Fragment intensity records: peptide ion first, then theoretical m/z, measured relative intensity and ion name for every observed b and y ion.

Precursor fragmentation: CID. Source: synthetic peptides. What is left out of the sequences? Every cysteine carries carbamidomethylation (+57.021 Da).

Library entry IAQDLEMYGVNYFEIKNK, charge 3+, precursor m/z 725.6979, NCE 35
moz: 261.156 | i: 2 | ion: y2; moz: 313.187 | i: 3 | ion: b3; moz: 389.251 | i: 1 | ion: y3; moz: 428.214 | i: 5 | ion: b4; moz: 471.258 | i: 2 | ion: y7(2+)
moz: 502.335 | i: 2 | ion: y4; moz: 528.280 | i: 2 | ion: y8(2+); moz: 541.298 | i: 6 | ion: b5; moz: 577.814 | i: 2 | ion: y9(2+); moz: 606.325 | i: 16 | ion: y10(2+)
moz: 631.377 | i: 2 | ion: y5; moz: 670.341 | i: 5 | ion: b6; moz: 687.856 | i: 19 | ion: y11(2+); moz: 753.376 | i: 32 | ion: y12(2+); moz: 778.446 | i: 2 | ion: y6
moz: 801.381 | i: 2 | ion: b7; moz: 817.898 | i: 64 | ion: y13(2+); moz: 874.440 | i: 14 | ion: y14(2+); moz: 931.953 | i: 34 | ion: y15(2+); moz: 941.509 | i: 1 | ion: y7
moz: 957.969 | i: 2 | ion: b16(2+); moz: 964.444 | i: 2 | ion: b8; moz: 995.983 | i: 100 | ion: y16(2+); moz: 1014.990 | i: 2 | ion: b17(2+); moz: 1031.501 | i: 46 | ion: y17(2+)
moz: 1055.552 | i: 1 | ion: y8

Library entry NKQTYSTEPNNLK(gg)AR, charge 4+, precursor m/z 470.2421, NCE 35
moz: 243.145 | i: 1 | ion: b2; moz: 244.651 | i: 1 | ion: y3(2+); moz: 246.156 | i: 5 | ion: y2; moz: 301.193 | i: 2 | ion: y4(2+); moz: 309.510 | i: 11 | ion: y7(3+)
moz: 318.161 | i: 13 | ion: b5(2+); moz: 352.525 | i: 4 | ion: y8(3+); moz: 358.214 | i: 2 | ion: y5(2+); moz: 361.677 | i: 9 | ion: b6(2+); moz: 371.204 | i: 1 | ion: b3
moz: 386.207 | i: 8 | ion: y9(3+); moz: 412.201 | i: 2 | ion: b7(2+); moz: 415.236 | i: 18 | ion: y6(2+); moz: 463.762 | i: 22 | ion: y7(2+); moz: 476.722 | i: 5 | ion: b8(2+)
moz: 488.294 | i: 16 | ion: y3; moz: 528.283 | i: 9 | ion: y8(2+); moz: 544.937 | i: 1 | ion: b13(3+); moz: 545.941 | i: 2 | ion: y13(3+); moz: 578.807 | i: 17 | ion: y9(2+)
moz: 582.270 | i: 2 | ion: b10(2+); moz: 588.639 | i: 2 | ion: y14(3+); moz: 601.378 | i: 3 | ion: y4; moz: 622.323 | i: 100 | ion: y10(2+); moz: 635.315 | i: 6 | ion: b5
moz: 639.291 | i: 2 | ion: b11(2+); moz: 695.833 | i: 1 | ion: b12(2+); moz: 715.421 | i: 2 | ion: y5; moz: 722.347 | i: 2 | ion: b6

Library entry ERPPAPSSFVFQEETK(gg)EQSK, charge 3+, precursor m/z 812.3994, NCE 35
moz: 234.145 | i: 4 | ion: y2; moz: 276.150 | i: 12 | ion: b5(2+); moz: 286.151 | i: 18 | ion: b2; moz: 324.677 | i: 3 | ion: b6(2+); moz: 362.203 | i: 18 | ion: y3
moz: 367.196 | i: 2 | ion: y5(2+); moz: 368.193 | i: 3 | ion: b7(2+); moz: 383.204 | i: 2 | ion: b3; moz: 411.709 | i: 7 | ion: b8(2+); moz: 417.719 | i: 7 | ion: y6(2+)
moz: 480.257 | i: 3 | ion: b4; moz: 482.241 | i: 5 | ion: y7(2+); moz: 485.243 | i: 36 | ion: b9(2+); moz: 491.246 | i: 50 | ion: y4; moz: 534.777 | i: 66 | ion: b10(2+)
moz: 546.762 | i: 8 | ion: y8(2+); moz: 551.294 | i: 38 | ion: b5; moz: 608.311 | i: 55 | ion: b11(2+); moz: 610.791 | i: 7 | ion: y9(2+); moz: 648.346 | i: 8 | ion: b6
moz: 672.341 | i: 73 | ion: b12(2+); moz: 684.326 | i: 52 | ion: y10(2+); moz: 733.384 | i: 77 | ion: y5; moz: 735.378 | i: 10 | ion: b7; moz: 736.862 | i: 86 | ion: b13(2+)
moz: 801.383 | i: 22 | ion: b14(2+); moz: 822.410 | i: 16 | ion: b8; moz: 834.432 | i: 70 | ion: y6; moz: 851.907 | i: 32 | ion: b15(2+); moz: 894.426 | i: 8 | ion: y14(2+)
moz: 942.952 | i: 14 | ion: y15(2+); moz: 963.474 | i: 88 | ion: y7; moz: 969.479 | i: 52 | ion: b9; moz: 972.976 | i: 30 | ion: b16(2+); moz: 978.471 | i: 4 | ion: y16(2+)
moz: 1037.497 | i: 45 | ion: b17(2+); moz: 1068.547 | i: 96 | ion: b10; moz: 1075.524 | i: 100 | ion: y18(2+); moz: 1092.517 | i: 97 | ion: y8; moz: 1101.527 | i: 46 | ion: b18(2+)
moz: 1145.043 | i: 33 | ion: b19(2+); moz: 1153.574 | i: 2 | ion: y19(2+); moz: 1215.616 | i: 40 | ion: b11; moz: 1220.575 | i: 31 | ion: y9; moz: 1343.674 | i: 17 | ion: b12
moz: 1367.644 | i: 37 | ion: y10; moz: 1466.712 | i: 4 | ion: y11; moz: 1472.717 | i: 5 | ion: b13; moz: 1601.759 | i: 4 | ion: b14; moz: 1702.807 | i: 2 | ion: b15

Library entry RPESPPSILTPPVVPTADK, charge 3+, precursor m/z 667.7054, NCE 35
moz: 413.737 | i: 3 | ion: y8(2+); moz: 432.732 | i: 3 | ion: b8(2+); moz: 462.263 | i: 64 | ion: y9(2+); moz: 489.274 | i: 22 | ion: b9(2+); moz: 512.787 | i: 13 | ion: y10(2+)
moz: 531.277 | i: 21 | ion: y5; moz: 539.798 | i: 100 | ion: b10(2+); moz: 567.289 | i: 1 | ion: b5; moz: 569.329 | i: 2 | ion: y11(2+); moz: 588.325 | i: 2 | ion: b11(2+)
moz: 630.346 | i: 2 | ion: y6; moz: 636.851 | i: 2 | ion: b12(2+); moz: 686.385 | i: 1 | ion: b13(2+); moz: 735.919 | i: 6 | ion: b14(2+); moz: 751.373 | i: 2 | ion: b7
moz: 826.467 | i: 12 | ion: y8; moz: 864.457 | i: 8 | ion: b8; moz: 923.520 | i: 59 | ion: y9; moz: 977.541 | i: 6 | ion: b9; moz: 1024.567 | i: 8 | ion: y10
moz: 1078.589 | i: 31 | ion: b10

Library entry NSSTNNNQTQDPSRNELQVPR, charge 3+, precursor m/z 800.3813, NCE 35
moz: 272.172 | i: 3 | ion: y2; moz: 371.240 | i: 3 | ion: y3; moz: 390.162 | i: 2 | ion: b4; moz: 499.299 | i: 4 | ion: y4; moz: 504.205 | i: 2 | ion: b5
moz: 506.288 | i: 3 | ion: y8(2+); moz: 549.804 | i: 3 | ion: y9(2+); moz: 598.331 | i: 100 | ion: y10(2+); moz: 612.383 | i: 10 | ion: y5; moz: 618.248 | i: 3 | ion: b6
moz: 655.844 | i: 56 | ion: y11(2+); moz: 719.873 | i: 24 | ion: y12(2+); moz: 732.291 | i: 2 | ion: b7; moz: 741.425 | i: 3 | ion: y6; moz: 770.397 | i: 56 | ion: y13(2+)
moz: 772.838 | i: 8 | ion: b14(2+); moz: 834.427 | i: 26 | ion: y14(2+); moz: 855.468 | i: 4 | ion: y7; moz: 860.349 | i: 2 | ion: b8; moz: 891.448 | i: 47 | ion: y15(2+)
moz: 894.381 | i: 4 | ion: b16(2+); moz: 948.470 | i: 46 | ion: y16(2+); moz: 950.923 | i: 2 | ion: b17(2+); moz: 961.397 | i: 1 | ion: b9; moz: 1005.491 | i: 76 | ion: y17(2+)
moz: 1056.015 | i: 98 | ion: y18(2+); moz: 1064.486 | i: 7 | ion: b19(2+); moz: 1089.456 | i: 4 | ion: b10; moz: 1099.531 | i: 83 | ion: y19(2+); moz: 1143.047 | i: 2 | ion: y20(2+)
moz: 1195.654 | i: 3 | ion: y10; moz: 1204.483 | i: 11 | ion: b11

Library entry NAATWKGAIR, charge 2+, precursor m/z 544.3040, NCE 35
moz: 175.119 | i: 10 | ion: y1; moz: 186.087 | i: 21 | ion: b2; moz: 257.124 | i: 17 | ion: b3; moz: 288.203 | i: 8 | ion: y2; moz: 358.172 | i: 12 | ion: b4
moz: 359.240 | i: 11 | ion: y3; moz: 365.188 | i: 1 | ion: b7(2+); moz: 365.722 | i: 6 | ion: y6(2+); moz: 400.706 | i: 1 | ion: b8(2+); moz: 416.262 | i: 100 | ion: y4
moz: 451.764 | i: 97 | ion: y8(2+); moz: 457.248 | i: 3 | ion: b9(2+); moz: 487.283 | i: 27 | ion: y9(2+); moz: 672.346 | i: 3 | ion: b6; moz: 729.368 | i: 6 | ion: b7
moz: 730.436 | i: 67 | ion: y6; moz: 800.405 | i: 4 | ion: b8; moz: 831.484 | i: 83 | ion: y7; moz: 902.521 | i: 36 | ion: y8; moz: 913.489 | i: 12 | ion: b9
moz: 973.558 | i: 1 | ion: y9

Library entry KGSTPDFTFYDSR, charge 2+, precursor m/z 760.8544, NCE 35
moz: 262.151 | i: 50 | ion: y2; moz: 374.203 | i: 5 | ion: b4; moz: 377.178 | i: 2 | ion: y3; moz: 540.241 | i: 5 | ion: y4; moz: 574.256 | i: 7 | ion: y9(2+)
moz: 586.283 | i: 22 | ion: b6; moz: 624.780 | i: 2 | ion: y10(2+); moz: 630.283 | i: 1 | ion: b11(2+); moz: 673.799 | i: 2 | ion: b12(2+); moz: 687.310 | i: 9 | ion: y5
moz: 696.807 | i: 3 | ion: y12(2+); moz: 733.352 | i: 7 | ion: b7; moz: 788.357 | i: 11 | ion: y6; moz: 834.399 | i: 3 | ion: b8; moz: 935.426 | i: 34 | ion: y7
moz: 981.468 | i: 4 | ion: b9; moz: 1050.453 | i: 4 | ion: y8; moz: 1144.531 | i: 2 | ion: b10; moz: 1147.505 | i: 63 | ion: y9; moz: 1248.553 | i: 4 | ion: y10
moz: 1259.558 | i: 100 | ion: b11; moz: 1335.585 | i: 6 | ion: y11; moz: 1346.590 | i: 3 | ion: b12; moz: 1392.607 | i: 16 | ion: y12